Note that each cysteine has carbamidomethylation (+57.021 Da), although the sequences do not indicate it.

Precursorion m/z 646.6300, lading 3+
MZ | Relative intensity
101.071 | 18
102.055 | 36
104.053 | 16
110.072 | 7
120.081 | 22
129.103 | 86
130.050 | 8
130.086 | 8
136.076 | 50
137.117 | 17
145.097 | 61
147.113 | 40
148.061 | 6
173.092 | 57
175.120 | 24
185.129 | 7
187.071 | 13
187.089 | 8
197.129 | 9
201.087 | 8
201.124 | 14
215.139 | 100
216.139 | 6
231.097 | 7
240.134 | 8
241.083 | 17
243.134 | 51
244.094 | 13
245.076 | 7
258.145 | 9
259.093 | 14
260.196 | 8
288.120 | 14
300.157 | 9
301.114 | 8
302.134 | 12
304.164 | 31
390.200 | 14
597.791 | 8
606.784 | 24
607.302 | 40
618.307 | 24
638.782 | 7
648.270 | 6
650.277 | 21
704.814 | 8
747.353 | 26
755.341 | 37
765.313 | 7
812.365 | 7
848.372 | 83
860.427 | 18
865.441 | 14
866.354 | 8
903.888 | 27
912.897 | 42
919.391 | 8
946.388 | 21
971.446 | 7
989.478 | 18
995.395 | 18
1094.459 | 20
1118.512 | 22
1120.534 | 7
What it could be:
1) IEGETGEKVETDMENEK: firm
Mods: none | Calculated monoisotopic mass: 1936.8572 Da | Mass error: +5.7 ppm | Protein: Glutamate-rich protein 5 (ERICH5, Q6P6B1) | Neutral mass: 1936.868 Da | Residues whose order the peaks leave open: G6-K8, M13-E14, N15-E16
Ion assignments: y1 = 147.113; y3 = 390.200; y5 = 650.277; y6 = 765.313; y7 = 866.354; y8 = 995.395; y9 = 1094.459; y12²⁺ = 704.814; y13²⁺ = 755.341; y15²⁺ = 848.372; y16²⁺ = 912.897; b2 = 243.134; b3 = 300.157; y1-H2O = 129.103; y1-NH3 = 130.086; y2-H2O = 258.145; y3-NH3²⁺ = 187.089; y16-H2O²⁺ = 903.888; a2 = 215.139; internal-GET = 288.120; imm. E = 102.055; imm. M = 104.053
Another precursor seems to contribute: TAEELENEDLK, 2+, precursor 645.81. Ions: b2 = 173.092; y2 = 260.196; b3 = 302.134; y5 = 618.307; y6 = 747.353; y8 = 989.478

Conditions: The sample was taken from Homo sapiens. The peptides come from proteins digested with trypsin. Fragmentation mode: HCD.